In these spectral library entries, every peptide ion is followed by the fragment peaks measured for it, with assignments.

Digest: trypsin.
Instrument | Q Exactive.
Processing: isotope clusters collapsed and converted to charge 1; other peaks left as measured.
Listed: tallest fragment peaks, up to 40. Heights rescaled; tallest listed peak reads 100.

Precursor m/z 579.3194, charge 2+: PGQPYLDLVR
101.071 42 imm(Q)
110.071 2
120.080 12
127.086 5 a2+
129.102 12
130.086 4
136.075 12 imm(Y)
141.102 2
147.111 8
155.081 19 b2+
158.092 5 y1-NH3+
169.097 6
172.107 16
175.118 19 y1+
183.148 3
186.087 2 GQ internal
186.123 6
187.143 9
201.123 4
207.112 2
209.092 3
215.139 5
233.129 6 PY-CO internal
255.144 17 a3+
261.122 7 PY internal
274.186 3 y2+
282.179 2
283.138 38 b3+
294.180 8
387.269 17 y3+
489.231 3 PYLD internal
497.270 2
502.296 11 y4+
615.378 8 y5+
778.436 10 y6+
875.493 100 y7+
985.537 11 y8-H2O+
1043.548 3 y9-NH3+
1060.581 7 y9+
1061.559 5
Confidence: confident, 99%

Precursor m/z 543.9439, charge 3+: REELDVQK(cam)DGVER
101.071 12 imm(Q)
110.071 9
112.086 4 imm(R-NH3)
113.107 6
116.070 4
129.102 8
136.075 16
141.101 12
147.112 4
169.096 13
175.118 23 y1+
186.122 8
269.124 4 b2-NH3+
280.128 6
284.170 3
286.148 4 b2+
287.134 4 y2-NH3+
304.160 4 y2+
415.191 12 b3+
435.722 5
460.248 43 y4+
483.254 4
528.273 11 b4+
571.318 4
575.274 42 y5+
626.273 8 b5-NH3+
643.300 100 b5+
715.372 5
742.371 20 b6+
759.388 3
760.390 31 y6+
826.403 9
870.426 22 b7+
888.445 8 y7+
952.479 5
982.526 6
987.517 9 y8+
1170.562 5 b9+
1612.777 11
1629.808 37 parent+
Confidence: probable, 90%

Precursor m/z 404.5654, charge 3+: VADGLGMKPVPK
101.108 7 imm(K)
120.081 7
129.102 75 y1-H2O+
130.086 11 y1-NH3+
136.076 19
141.065 13
143.117 63 a2+
147.112 44 y1+
159.076 11 AD-CO internal
171.113 22 b2+
173.128 50
187.071 21 AD internal
197.128 5 PV internal
201.123 15
226.155 22 y2-H2O+
228.133 7 GLG internal
244.092 32 ADG internal
244.165 100 y2+
246.181 16
251.102 11
286.140 7 b3+
311.170 8
320.124 6
325.222 15 y3-H2O+
329.182 7
338.134 10
359.266 8
364.185 6
378.721 8 y7++
440.284 32 y4+
451.217 12
463.779 7 y9++
513.286 19
521.288 11 y10++
556.806 11 y11++
609.287 7
609.369 8
683.386 6
696.384 24
756.443 53 y7+
Confidence: confident, 99%